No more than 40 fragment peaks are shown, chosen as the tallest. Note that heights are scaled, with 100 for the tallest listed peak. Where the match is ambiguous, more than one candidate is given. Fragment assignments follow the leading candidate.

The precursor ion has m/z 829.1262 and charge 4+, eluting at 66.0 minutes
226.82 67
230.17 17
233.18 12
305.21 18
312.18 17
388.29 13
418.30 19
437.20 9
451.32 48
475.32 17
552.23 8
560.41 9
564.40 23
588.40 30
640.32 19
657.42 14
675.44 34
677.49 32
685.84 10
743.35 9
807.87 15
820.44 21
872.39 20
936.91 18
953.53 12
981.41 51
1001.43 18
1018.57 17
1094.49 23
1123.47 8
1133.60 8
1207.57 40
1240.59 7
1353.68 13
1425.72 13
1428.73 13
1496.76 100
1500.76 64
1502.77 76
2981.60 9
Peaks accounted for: 437.20 = y3 +MMR | 552.23 = y4 +D | 685.84 = y8++ | 743.35 = y9++ +D | 807.87 = y10++ +E | 872.39 = y11++ +E | 936.91 = y12++ +E | 1001.43 = y13++ +E | 1123.47 = y15++ +DE | 418.30 = b1 +[+304.2071]-L | 475.32 = b2 +G | 588.40 = b3 +L | 675.44 = b4 +S | 953.53 = b6 +YD | 657.42 = b4-H2O | 560.41 = a3 | 305.21 = cleaved tag
Interpretation: [+304.2071]-LGLSYDDDEEEEEDEK[+304.2071]QEDMMR - 99%
Mods: a TMTpro tag on the N-terminus and a TMTpro tag on K16 | Precursor error: -0.8 ppm | Explained intensity: 28% | Bond coverage: 14 of 21 | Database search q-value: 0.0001 | Neutral mass: 3312.476 Da | Residues whose order the peaks leave open: Y5-D6, D8-E9, E15-E18, M20-R22

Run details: The proteins were cleaved with trypsin. Which instrument? Orbitrap Fusion Lumos.